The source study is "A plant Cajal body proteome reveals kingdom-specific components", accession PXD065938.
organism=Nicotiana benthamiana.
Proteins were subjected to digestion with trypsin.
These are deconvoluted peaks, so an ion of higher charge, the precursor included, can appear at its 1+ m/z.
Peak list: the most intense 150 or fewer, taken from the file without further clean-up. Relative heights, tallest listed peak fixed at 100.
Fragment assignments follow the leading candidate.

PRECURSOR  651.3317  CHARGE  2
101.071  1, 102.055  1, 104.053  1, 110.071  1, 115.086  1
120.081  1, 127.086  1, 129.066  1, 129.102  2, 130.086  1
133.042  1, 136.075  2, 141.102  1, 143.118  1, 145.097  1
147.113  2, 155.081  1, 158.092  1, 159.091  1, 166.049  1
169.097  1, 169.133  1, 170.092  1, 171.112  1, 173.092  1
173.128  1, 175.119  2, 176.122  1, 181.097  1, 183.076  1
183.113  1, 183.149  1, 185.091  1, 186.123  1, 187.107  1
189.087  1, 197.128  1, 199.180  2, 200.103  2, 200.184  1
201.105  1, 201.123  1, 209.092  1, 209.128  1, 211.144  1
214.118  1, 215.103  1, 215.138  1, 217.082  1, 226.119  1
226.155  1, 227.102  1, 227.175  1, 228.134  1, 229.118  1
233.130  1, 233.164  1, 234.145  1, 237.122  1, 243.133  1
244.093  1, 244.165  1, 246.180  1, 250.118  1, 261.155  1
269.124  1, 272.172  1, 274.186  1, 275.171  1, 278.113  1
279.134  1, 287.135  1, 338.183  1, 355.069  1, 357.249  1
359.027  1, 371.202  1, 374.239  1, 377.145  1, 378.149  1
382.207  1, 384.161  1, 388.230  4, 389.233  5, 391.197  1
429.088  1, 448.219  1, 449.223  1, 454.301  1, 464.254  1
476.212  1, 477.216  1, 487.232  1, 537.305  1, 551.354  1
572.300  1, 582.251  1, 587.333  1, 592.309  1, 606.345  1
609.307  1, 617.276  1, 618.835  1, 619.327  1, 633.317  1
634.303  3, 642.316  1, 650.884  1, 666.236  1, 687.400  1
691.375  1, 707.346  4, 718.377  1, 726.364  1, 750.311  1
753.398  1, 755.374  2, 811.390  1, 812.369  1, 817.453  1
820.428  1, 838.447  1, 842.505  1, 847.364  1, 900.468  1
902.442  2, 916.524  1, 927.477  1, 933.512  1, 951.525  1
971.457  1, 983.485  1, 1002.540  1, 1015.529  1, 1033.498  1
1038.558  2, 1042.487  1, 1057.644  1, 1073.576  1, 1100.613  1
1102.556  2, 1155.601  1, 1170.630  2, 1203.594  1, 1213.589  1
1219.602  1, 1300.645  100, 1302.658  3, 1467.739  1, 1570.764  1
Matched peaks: 147.113 y1, 246.180 y2, 464.254 y4, 592.309 y5, 755.374 y6, 902.442 y7, 1015.529 y8, 1102.556 y9, 200.103 b2, 287.135 b3, 129.102 y1-H2O, 130.086 y1-NH3, 691.375 y6-CH4SO, 838.447 y7-CH4SO, 951.525 y8-CH4SO, 1038.558 y9-CH4SO, 1213.589 y10-NH3, 183.076 b2-NH3, 269.124 b3-H2O, 382.207 b4-H2O, 101.071 immonium Q, 104.053 immonium M, 120.081 immonium F, 136.075 immonium Y, 201.105 b2 13C
Suggested sequence: AQSLFYQAM[Oxidation]VK (prob. 0.90)
Modified residues: oxidation on M9 | Share of listed intensity explained: 14% | Backbone bonds with an ion: 8 of 10 | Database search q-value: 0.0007 | Observed mass: 1300.649 Da